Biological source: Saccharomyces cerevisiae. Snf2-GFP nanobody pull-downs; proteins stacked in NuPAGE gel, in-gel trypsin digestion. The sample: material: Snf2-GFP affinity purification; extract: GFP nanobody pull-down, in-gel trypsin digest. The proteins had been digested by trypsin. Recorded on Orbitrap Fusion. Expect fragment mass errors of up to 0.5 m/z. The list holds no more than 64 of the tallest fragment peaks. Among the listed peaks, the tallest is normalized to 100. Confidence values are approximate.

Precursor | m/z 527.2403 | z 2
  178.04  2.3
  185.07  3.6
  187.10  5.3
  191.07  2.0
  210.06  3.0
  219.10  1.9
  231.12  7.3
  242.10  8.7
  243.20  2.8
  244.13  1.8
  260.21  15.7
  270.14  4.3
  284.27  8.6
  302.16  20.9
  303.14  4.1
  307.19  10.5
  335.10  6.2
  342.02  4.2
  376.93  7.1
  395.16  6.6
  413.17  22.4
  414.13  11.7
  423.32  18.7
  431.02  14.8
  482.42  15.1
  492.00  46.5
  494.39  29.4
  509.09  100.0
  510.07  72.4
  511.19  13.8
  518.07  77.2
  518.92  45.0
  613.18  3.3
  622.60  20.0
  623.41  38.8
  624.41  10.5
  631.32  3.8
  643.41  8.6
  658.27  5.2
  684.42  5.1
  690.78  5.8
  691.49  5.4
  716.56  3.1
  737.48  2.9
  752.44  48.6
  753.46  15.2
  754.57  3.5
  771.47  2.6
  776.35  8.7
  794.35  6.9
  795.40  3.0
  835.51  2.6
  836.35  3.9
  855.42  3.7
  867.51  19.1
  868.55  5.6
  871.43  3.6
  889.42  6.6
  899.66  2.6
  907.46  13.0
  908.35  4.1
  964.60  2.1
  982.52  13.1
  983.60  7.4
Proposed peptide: AN(deam)DEEAYIK - 99%
Mods: deamidation on N2 | Molecular formula: C45H68N10O19 | Monoisotopic mass: 1052.4662 Da | Precursor mass error: -0.2 ppm | Intensity explained: 52% | Cleavages seen: 8 of 8 | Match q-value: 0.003 | Protein match: Transcription regulatory protein SNF2 (SNF2, P22082) | Position in protein: 661-669 | Organism: Saccharomyces cerevisiae | Stretches of unproven order: none
Peak identities: [(260.21, "y2"), (423.32, "y3"), (494.39, "y4"), (623.41, "y5"), (752.44, "y6"), (376.93, "y6(2+)"), (867.51, "y7"), (982.52, "y8"), (492.00, "y8(2+)"), (187.10, "b2"), (302.16, "b3"), (631.32, "b6"), (794.35, "b7"), (907.46, "b8"), (284.27, "b3-H2O"), (413.17, "b4-H2O"), (613.18, "b6-H2O"), (776.35, "b7-H2O"), (889.42, "b8-H2O"), (518.07, "parent-H2O(2+)"), (624.41, "y5 isotope"), (753.46, "y6 isotope"), (795.40, "b7 isotope"), (868.55, "y7 isotope"), (908.35, "b8 isotope"), (983.60, "y8 isotope")]